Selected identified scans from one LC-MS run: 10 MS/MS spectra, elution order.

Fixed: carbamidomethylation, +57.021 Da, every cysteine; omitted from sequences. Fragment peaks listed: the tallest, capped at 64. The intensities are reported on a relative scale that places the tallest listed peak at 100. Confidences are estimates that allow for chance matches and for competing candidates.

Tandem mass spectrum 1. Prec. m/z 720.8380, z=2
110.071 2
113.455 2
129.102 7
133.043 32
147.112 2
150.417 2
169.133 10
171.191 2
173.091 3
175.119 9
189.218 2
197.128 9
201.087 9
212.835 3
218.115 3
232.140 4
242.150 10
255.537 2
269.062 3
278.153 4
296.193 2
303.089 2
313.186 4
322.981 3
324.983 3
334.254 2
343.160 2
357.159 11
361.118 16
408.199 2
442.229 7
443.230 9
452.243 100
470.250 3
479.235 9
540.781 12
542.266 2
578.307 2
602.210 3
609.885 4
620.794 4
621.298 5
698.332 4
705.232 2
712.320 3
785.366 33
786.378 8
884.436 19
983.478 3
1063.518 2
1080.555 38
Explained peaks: 175.12 -> y1, 470.25 -> y4, 698.33 -> y6, 785.37 -> y7, 884.44 -> y8, 1080.56 -> y10, 540.78 -> y10++, 620.79 -> y11++, 201.09 -> b2, 361.12 -> b3, 173.09 -> a2, 712.32 -> prec-NH3++, 169.13 -> internal-PV-CO, 197.13 -> internal-PV, 357.16 -> internal-CPV, 110.07 -> immonium H, 133.04 -> immonium C(cam), 621.30 -> y11++ isotope
Rank 1: AECPVVSNNSAHR
Match probability: 0.99
Competing matches: n/a

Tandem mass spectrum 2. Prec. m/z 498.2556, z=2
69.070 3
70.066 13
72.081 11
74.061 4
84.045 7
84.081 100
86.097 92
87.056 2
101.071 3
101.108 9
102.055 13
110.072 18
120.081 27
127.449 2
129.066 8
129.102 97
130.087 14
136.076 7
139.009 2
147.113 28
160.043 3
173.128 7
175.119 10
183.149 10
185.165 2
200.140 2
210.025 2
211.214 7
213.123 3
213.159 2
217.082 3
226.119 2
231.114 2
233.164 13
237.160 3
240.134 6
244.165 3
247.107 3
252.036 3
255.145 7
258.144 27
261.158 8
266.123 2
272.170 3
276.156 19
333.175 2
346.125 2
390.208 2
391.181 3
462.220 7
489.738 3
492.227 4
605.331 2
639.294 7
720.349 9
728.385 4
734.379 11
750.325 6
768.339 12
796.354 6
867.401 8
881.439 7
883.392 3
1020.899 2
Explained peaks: 147.11 -> y1, 276.16 -> y2, 391.18 -> y3, 492.23 -> y4, 639.29 -> y5, 768.34 -> y6, 867.40 -> y7, 605.33 -> b5, 720.35 -> b6, 129.10 -> y1-H2O, 130.09 -> y1-NH3, 258.14 -> y2-H2O, 750.33 -> y6-H2O, 101.11 -> a1, 489.74 -> prec-NH3++, 346.13 -> internal-TDE, 72.08 -> immonium V, 74.06 -> immonium T, 84.05 -> immonium E-H2O, 84.08 -> immonium K-NH3, 102.06 -> immonium E, 120.08 -> immonium F
Rank 1: KVEFTDEK
Match probability: 0.99
Competing matches: n/a

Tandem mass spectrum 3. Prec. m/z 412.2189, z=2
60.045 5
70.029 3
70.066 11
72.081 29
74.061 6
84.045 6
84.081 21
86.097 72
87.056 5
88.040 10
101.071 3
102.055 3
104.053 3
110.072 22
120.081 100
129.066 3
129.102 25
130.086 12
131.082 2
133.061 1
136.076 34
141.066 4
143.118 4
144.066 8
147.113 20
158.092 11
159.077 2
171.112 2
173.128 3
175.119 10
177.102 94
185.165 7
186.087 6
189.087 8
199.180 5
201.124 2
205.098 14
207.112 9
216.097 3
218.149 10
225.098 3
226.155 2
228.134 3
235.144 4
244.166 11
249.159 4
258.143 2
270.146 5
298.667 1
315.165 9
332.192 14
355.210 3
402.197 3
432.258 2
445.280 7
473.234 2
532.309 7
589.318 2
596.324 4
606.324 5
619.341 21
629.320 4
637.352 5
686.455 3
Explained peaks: 147.11 -> y1, 218.15 -> y2, 332.19 -> y3, 445.28 -> y4, 532.31 -> y5, 619.34 -> y6, 205.10 -> b2, 129.10 -> y1-H2O, 130.09 -> y1-NH3, 201.12 -> y2-NH3, 315.17 -> y3-NH3, 258.14 -> y5-NH3++, 177.10 -> a2, 158.09 -> internal-NA-CO, 186.09 -> internal-NA, 228.13 -> internal-IN, 402.20 -> internal-SSIN, 60.05 -> immonium S, 84.08 -> immonium K-NH3, 86.10 -> immonium L/I, 87.06 -> immonium N, 120.08 -> immonium F
Rank 1: GFSSINAK
Match probability: 0.99
Competing matches: n/a

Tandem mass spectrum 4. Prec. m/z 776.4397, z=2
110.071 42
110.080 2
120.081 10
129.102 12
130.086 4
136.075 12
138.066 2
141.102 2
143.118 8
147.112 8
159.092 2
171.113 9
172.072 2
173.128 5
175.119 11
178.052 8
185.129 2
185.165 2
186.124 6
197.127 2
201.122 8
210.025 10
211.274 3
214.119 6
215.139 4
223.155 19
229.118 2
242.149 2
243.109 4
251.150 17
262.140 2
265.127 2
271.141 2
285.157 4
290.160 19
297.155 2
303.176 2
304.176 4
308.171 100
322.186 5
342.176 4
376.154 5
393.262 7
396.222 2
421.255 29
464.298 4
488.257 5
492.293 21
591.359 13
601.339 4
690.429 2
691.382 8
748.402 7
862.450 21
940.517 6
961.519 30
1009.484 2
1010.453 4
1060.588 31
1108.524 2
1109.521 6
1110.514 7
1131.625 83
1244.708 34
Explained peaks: 175.12 -> y1, 303.18 -> y2, 488.26 -> y4, 601.34 -> y5, 748.40 -> y6, 862.45 -> y7, 961.52 -> y8, 1060.59 -> y9, 1131.63 -> y10, 1244.71 -> y11, 691.38 -> y12++, 171.11 -> b2, 308.17 -> b3, 421.26 -> b4, 492.29 -> b5, 591.36 -> b6, 690.43 -> b7, 290.16 -> b3-H2O, 143.12 -> a2, 393.26 -> a4, 464.30 -> a5, 185.13 -> internal-IA, 186.12 -> internal-VN-CO, 214.12 -> internal-VN, 223.16 -> internal-HI-CO, 243.11 -> internal-NQ, 251.15 -> internal-HI, 322.19 -> internal-HIA, 110.07 -> immonium H, 120.08 -> immonium F
Rank 1: AVHIAVVNFLANQR
Match probability: 0.99
Competing matches: n/a

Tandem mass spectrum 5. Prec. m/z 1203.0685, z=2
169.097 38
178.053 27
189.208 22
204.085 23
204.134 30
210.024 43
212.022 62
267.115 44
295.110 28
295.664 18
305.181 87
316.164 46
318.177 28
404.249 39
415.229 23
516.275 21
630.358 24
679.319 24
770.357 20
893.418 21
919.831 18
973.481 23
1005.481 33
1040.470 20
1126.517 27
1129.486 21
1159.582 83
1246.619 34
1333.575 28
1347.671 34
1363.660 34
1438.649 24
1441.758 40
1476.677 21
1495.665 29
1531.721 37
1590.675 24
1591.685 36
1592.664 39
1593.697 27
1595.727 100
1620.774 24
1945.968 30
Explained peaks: 204.13 -> y2, 305.18 -> y3, 404.25 -> y4, 1159.58 -> y10, 1246.62 -> y11, 1347.67 -> y12, 1595.73 -> y14, 1005.48 -> y18++, 295.11 -> b2, 1476.68 -> y13-H2O, 1945.97 -> y18-CH4SO, 893.42 -> b8-H2O, 267.12 -> a2, 316.16 -> internal-PAF, 415.23 -> internal-PAFV, 516.28 -> internal-PAFVT
Rank 1: YMTPAFVTM[Oxidation]TSPCHFTLVTGK
Match probability: 0.90
Competing matches: n/a

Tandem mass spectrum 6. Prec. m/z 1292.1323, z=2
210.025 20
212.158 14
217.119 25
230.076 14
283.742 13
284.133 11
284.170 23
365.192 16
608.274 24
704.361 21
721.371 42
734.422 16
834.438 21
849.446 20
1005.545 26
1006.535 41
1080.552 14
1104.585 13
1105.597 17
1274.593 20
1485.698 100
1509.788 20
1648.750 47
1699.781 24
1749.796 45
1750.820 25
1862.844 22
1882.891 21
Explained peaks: 1274.59 -> y11, 1485.70 -> y13, 1648.75 -> y14, 1749.80 -> y15, 365.19 -> b3, 608.27 -> b5, 721.37 -> b6, 834.44 -> b7, 1080.55 -> b9-H2O
Rank 1: LNHNELLTYPNSYDQVMFGTVK
Match probability: 0.90
Competing matches: n/a

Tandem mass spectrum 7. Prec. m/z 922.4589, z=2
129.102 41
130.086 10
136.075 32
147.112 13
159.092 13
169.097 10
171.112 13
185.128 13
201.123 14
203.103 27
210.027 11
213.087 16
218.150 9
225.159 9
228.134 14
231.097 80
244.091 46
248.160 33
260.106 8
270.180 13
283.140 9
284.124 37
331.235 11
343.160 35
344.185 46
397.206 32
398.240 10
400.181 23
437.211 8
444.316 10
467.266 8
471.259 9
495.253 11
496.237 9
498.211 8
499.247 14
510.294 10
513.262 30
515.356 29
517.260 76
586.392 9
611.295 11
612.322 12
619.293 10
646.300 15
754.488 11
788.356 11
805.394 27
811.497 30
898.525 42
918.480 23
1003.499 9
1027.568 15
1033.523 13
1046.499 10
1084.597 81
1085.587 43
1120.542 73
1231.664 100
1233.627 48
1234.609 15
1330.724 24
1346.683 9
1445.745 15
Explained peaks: 619.29 -> y5, 805.39 -> y7, 918.48 -> y8, 1033.52 -> y9, 517.26 -> y9++, 1120.54 -> y10, 1233.63 -> y11, 1346.68 -> y12, 498.21 -> b5, 611.30 -> b6, 788.36 -> y7-NH3, 284.12 -> internal-PDA, 397.21 -> internal-PDAL
Rank 1: VDPDALISDISVGMQQR
Match probability: 0.90
Competing matches: n/a
Likely interfering peptide: IGVQDVFGESGPAAALLAK, charge 2, m/z 922.00; its peaks: 147.11 -> y1, 171.11 -> b2, 218.15 -> y2, 270.18 -> b3, 331.24 -> y3, 398.24 -> b4, 444.32 -> y4, 513.26 -> b5, 515.36 -> y5, 586.39 -> y6, 811.50 -> y9, 1027.57 -> y11, 1084.60 -> y12, 1231.66 -> y13, 1330.72 -> y14

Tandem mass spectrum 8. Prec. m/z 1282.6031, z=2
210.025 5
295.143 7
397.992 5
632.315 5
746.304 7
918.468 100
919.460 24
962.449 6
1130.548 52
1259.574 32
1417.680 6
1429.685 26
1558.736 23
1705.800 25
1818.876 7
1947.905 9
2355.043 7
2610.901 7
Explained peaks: 918.47 -> y8, 1130.55 -> y10, 1259.57 -> y11, 1429.69 -> y13, 1558.74 -> y14, 1705.80 -> y15, 1818.88 -> y16, 1947.91 -> y17, 746.30 -> b7
Rank 1: EAGMEVELFEGIEPDPSVETVMR
Match probability: 0.90
Competing matches: n/a

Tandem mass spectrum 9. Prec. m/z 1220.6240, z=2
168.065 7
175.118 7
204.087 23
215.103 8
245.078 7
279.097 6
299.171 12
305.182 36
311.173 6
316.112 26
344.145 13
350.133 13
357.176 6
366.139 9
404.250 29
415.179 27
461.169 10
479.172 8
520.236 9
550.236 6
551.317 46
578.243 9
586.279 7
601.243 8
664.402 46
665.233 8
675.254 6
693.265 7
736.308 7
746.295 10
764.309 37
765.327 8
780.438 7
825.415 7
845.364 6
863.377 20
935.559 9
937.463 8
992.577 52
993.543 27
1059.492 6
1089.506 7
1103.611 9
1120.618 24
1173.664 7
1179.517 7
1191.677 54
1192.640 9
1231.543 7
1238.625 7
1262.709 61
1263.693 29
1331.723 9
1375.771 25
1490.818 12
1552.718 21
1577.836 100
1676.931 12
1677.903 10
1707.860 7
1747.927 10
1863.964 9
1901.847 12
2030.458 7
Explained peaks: 305.18 -> y3, 404.25 -> y4, 551.32 -> y5, 664.40 -> y6, 935.56 -> y9, 992.58 -> y10, 1191.68 -> y12, 1262.71 -> y13, 1490.82 -> y15, 1577.84 -> y16, 1676.93 -> y17, 215.10 -> b2, 344.15 -> b3, 415.18 -> b4, 578.24 -> b5, 693.27 -> b6, 764.31 -> b7, 863.38 -> b8, 1103.61 -> y11-NH3, 1173.66 -> y12-H2O, 675.25 -> b6-H2O, 746.30 -> b7-H2O, 845.36 -> b8-H2O, 1231.54 -> b12-H2O, 245.08 -> internal-DE, 279.10 -> internal-YD, 316.11 -> internal-DEA, 350.13 -> internal-AYD
Rank 1: VDEAYDAVSDIAAQGGTILFVGTK
Match probability: 0.90
Competing matches: n/a

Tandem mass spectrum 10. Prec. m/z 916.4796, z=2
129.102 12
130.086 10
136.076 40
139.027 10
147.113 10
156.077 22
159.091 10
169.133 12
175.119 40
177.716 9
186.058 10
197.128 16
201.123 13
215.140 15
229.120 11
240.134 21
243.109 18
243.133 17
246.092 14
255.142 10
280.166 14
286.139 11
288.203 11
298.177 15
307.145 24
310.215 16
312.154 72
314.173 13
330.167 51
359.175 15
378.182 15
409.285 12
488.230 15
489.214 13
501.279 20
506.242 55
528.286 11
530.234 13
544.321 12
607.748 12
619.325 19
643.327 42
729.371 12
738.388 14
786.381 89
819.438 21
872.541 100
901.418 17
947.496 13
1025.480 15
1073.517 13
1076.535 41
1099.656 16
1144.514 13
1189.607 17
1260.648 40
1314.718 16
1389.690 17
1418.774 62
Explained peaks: 147.11 -> y1, 307.15 -> y2, 378.18 -> y3, 506.24 -> y4, 619.33 -> y5, 819.44 -> y7, 947.50 -> y8, 1076.54 -> y9, 1189.61 -> y10, 1260.65 -> y11, 1389.69 -> y12, 330.17 -> b3, 643.33 -> b6, 129.10 -> y1-H2O, 130.09 -> y1-NH3, 488.23 -> y4-H2O, 489.21 -> y4-NH3, 312.15 -> b3-H2O, 738.39 -> b7-H2O, 314.17 -> internal-LEA
Rank 1: DTLLEAIEQSLIQACK
Match probability: 0.99
Competing matches: n/a

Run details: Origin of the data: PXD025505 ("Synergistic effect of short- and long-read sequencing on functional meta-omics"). Experimental condition: organism: human gut metagenome; material: feces; clinical group: healthy; extract: protein fraction from sequential DNA/RNA/protein extraction, in-gel tryptic digest. Proteins were proteolysed with trypsin. The mass spectrometer was Q Exactive HF.